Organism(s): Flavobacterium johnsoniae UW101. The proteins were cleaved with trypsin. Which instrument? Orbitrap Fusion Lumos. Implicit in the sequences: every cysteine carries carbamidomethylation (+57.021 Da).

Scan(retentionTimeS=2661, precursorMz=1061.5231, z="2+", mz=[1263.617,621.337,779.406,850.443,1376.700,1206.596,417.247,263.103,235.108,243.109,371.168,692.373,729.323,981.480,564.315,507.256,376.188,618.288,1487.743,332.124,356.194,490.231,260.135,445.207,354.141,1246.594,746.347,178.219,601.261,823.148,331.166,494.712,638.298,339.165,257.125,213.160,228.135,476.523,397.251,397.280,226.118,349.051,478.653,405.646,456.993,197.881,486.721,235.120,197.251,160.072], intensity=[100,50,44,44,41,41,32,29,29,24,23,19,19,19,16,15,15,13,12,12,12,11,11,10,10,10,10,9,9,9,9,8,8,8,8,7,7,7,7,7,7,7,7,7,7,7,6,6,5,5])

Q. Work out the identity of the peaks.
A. y4 at 417.247, y5 at 564.315, y6 at 621.337, y7 at 692.373, y8 at 779.406, y9 at 850.443, y10 at 981.480, y12 at 1206.596, y13 at 1263.617, y14 at 1376.700, b2 at 263.103, b3 at 376.188, b4 at 490.231, b5 at 618.288, b6 at 746.347, y13-17 at 1246.594, y15-17 at 1487.743, b5-17 at 601.261, b6-17 at 729.323, a2 at 235.108, int PQ at 226.118, int IN at 228.135, int NQ at 243.109, int QQ at 257.125, int INQ at 356.194, int NQQ at 371.168

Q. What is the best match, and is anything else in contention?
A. N[+0.9840]FINQQLGPQMASAGFGNVK, probability 98%

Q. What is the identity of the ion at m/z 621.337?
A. The ion at m/z 621.337 is y6, corresponding to the last 6 residues (GFGNVK), charge 1+.

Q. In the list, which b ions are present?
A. b2, b3, b4, b5 and b6.

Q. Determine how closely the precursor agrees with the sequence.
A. Theoretical m/z = 1061.5229, thus error = +0.2 ppm.

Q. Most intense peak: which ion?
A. The annotation at m/z 1263.617 is y13, which stands for the last 13 residues (GPQMASAGFGNVK), charge 1+.